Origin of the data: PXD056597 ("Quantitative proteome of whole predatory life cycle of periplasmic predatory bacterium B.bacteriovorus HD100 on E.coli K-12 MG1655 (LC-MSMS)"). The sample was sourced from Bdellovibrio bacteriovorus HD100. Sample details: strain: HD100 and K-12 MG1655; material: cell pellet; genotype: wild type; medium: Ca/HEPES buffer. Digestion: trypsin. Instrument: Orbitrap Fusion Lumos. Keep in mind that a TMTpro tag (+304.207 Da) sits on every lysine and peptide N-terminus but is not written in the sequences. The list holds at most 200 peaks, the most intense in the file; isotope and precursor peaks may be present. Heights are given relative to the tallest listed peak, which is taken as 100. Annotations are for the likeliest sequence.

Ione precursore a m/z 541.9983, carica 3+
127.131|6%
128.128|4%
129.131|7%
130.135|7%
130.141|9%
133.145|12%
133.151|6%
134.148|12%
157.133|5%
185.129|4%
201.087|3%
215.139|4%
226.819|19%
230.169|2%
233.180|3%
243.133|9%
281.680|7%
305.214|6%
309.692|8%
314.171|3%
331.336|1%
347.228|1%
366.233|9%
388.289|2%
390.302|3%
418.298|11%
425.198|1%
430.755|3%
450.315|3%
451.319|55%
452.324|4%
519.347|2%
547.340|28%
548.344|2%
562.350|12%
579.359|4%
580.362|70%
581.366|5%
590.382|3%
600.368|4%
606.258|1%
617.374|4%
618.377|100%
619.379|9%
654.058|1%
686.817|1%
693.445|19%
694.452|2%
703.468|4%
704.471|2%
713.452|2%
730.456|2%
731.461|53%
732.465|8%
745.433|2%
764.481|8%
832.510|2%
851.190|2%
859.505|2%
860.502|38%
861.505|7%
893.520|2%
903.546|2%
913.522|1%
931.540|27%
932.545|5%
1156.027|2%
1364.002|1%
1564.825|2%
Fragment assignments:
127.13: reporter ion
128.13: reporter ion
129.13: reporter ion
130.14: reporter ion
130.14: reporter ion
133.15: reporter ion
133.15: reporter ion
134.15: reporter ion
157.13: internal-AL-CO
185.13: internal-AL
201.09: internal-EA
215.14: internal-LE-CO
243.13: internal-LE
281.68: y2-H2O++
305.21: intact tag
314.17: internal-EAL
347.23: y3++
390.30: a1+
418.30: b1+
451.32: y1+
452.32: y1+ isotope
519.35: a2+
547.34: b2+
548.34: b2+ isotope
562.35: y2-H2O+
580.36: y2+
581.37: y2+ isotope
590.38: a3+
600.37: b3-H2O+
618.38: b3+
619.38: b3+ isotope
693.45: y3+
694.45: y3+ isotope
703.47: a4+
704.47: a4+ isotope
713.45: b4-H2O+
731.46: b4+
732.47: b4+ isotope
764.48: y4+
832.51: a5+
860.50: b5+
861.51: b5+ isotope
893.52: y5+
903.55: a6+
913.52: b6-H2O+
931.54: b6+
932.55: b6+ isotope
Possible identities: {"IEALEALEK": "almost certain"}
Mods: only the fixed ones
Calculated monoisotopic mass: 1622.9740 Da
Mass error: -0.6 ppm
Explained intensity: 89%
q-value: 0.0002
Organism: Bdellovibrio bacteriovorus
Neutral mass: 1622.973 Da
Order not fixed by the main ion series: none